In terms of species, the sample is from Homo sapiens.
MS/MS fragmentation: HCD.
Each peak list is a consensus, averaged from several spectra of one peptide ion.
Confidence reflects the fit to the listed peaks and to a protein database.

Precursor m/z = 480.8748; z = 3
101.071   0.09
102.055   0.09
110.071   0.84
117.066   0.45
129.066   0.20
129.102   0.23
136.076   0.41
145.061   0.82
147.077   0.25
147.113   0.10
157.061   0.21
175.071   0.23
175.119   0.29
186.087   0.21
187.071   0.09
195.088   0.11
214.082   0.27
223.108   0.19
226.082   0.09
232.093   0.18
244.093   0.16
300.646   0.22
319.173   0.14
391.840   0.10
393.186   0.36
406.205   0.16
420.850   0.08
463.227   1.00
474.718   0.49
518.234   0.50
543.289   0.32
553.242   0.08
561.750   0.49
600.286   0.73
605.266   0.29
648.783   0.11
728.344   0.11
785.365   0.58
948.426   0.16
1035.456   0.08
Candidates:
- SGSSSSYGQHGSGSR - confident
Monoisotopic mass: 1439.6025 Da
Order taken from the database: S1-G2, G13-S14
Matched peaks: 101.071 = imm(Q) | 110.071 = imm(H) | 117.066 = a2 | 136.076 = imm(Y) | 145.061 = b2 | 147.077 = int. SS-CO | 157.061 = int. SS-H2O | 175.071 = int. SS | 175.119 = y1 | 186.087 = int. GQ | 195.088 = int. HG | 214.082 = b3-H2O | 232.093 = b3 | 300.646 = y6++ | 319.173 = y3 | 393.186 = y8++ | 406.205 = y4 | 463.227 = y5 | 474.718 = y9++ | 518.234 = y10++ | 553.242 = y11-NH3++ | 561.750 = y11++ | 600.286 = y6 | 605.266 = y12++ | 648.783 = y13++ | 728.344 = y7 | 785.365 = y8 | 948.426 = y9 | 1035.456 = y10